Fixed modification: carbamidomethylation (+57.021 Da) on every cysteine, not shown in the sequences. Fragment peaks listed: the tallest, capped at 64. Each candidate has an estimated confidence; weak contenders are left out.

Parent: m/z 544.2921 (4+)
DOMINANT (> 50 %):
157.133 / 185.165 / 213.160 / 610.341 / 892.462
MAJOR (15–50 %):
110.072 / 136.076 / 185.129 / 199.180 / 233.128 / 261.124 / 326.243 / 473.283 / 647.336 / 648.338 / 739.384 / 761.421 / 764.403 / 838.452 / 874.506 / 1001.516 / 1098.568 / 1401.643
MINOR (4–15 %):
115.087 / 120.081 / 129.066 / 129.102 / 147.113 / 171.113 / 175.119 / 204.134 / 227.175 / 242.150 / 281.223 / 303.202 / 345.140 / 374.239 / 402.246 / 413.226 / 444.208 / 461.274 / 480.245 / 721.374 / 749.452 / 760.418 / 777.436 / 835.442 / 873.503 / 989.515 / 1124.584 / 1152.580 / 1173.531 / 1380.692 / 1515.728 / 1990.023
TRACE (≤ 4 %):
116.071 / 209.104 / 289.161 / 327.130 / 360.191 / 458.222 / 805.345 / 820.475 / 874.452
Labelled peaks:
y1 175.119
y2 289.161
y3 402.246
y4 473.283
y5 610.341
y6 739.384
y7 838.452
y8 1001.516
y9 1098.568
y19 1990.023
b2 185.129
b3 242.150
y6-H2O 721.374
a2 157.133
int. PYV 360.191
int. PPGLD 480.245
H immonium 110.072
Y immonium 136.076
Peptide call: ALGAGARPPGLDPYVEHALNR (prob. 0.99)
Chemical formula: C96H152N30O28; Calculated monoisotopic mass: 2173.1392 Da; Matched intensity: 40%; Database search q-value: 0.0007; Precursor neutral mass: 2173.139 Da; Stretches of unproven order: A1-L2, A4-D12

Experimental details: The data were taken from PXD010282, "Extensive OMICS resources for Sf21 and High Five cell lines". The study's record names Spodoptera frugiperda and Trichoplusia ni. Experimental condition: strain: Sf21; material: cells; extract: tryptic peptides, high pH reversed-phase prefractionated; method: MaxQuant Andromeda peak list, HCD FTMS. Digestion of the proteins employed trypsin. The software merged each recognised isotope cluster into one peak at charge 1.